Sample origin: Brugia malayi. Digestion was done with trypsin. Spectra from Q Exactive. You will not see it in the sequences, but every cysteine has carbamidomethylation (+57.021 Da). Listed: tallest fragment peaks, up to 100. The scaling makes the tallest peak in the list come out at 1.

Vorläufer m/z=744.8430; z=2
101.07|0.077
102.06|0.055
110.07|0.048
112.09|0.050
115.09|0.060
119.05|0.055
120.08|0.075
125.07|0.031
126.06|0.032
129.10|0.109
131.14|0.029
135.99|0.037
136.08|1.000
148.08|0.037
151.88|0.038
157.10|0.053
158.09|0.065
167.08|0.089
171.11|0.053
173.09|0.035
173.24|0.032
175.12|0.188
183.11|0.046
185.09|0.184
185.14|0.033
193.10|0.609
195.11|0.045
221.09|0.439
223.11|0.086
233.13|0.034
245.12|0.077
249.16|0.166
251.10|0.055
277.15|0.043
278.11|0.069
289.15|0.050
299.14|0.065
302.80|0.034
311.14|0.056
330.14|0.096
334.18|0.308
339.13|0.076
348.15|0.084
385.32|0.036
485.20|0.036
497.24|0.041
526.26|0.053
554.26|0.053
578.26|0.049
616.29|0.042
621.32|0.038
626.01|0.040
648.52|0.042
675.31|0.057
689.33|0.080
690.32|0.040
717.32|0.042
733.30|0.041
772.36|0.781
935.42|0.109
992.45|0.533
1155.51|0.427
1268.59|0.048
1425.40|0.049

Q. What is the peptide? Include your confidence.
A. GYLYGYPSYYSR 99%

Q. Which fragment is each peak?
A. 112.09 -> R-NH3 immonium; 136.08 -> Y immonium; 157.10 -> int(PS-CO); 158.09 -> y1-NH3; 167.08 -> int(PS-H2O); 175.12 -> y1; 185.09 -> int(PS); 193.10 -> a2; 221.09 -> b2; 223.11 -> int(SY-CO); 245.12 -> y2-NH3; 249.16 -> int(YL-CO); 251.10 -> int(SY); 277.15 -> int(YL); 330.14 -> int(YPS-H2O); 334.18 -> b3; 348.15 -> int(YPS); 497.24 -> b4; 526.26 -> a5; 554.26 -> b5; 578.26 -> y9++; 675.31 -> y5; 689.33 -> a6; 717.32 -> b6; 772.36 -> y6; 935.42 -> y7; 992.45 -> y8; 1155.51 -> y9; 1268.59 -> y10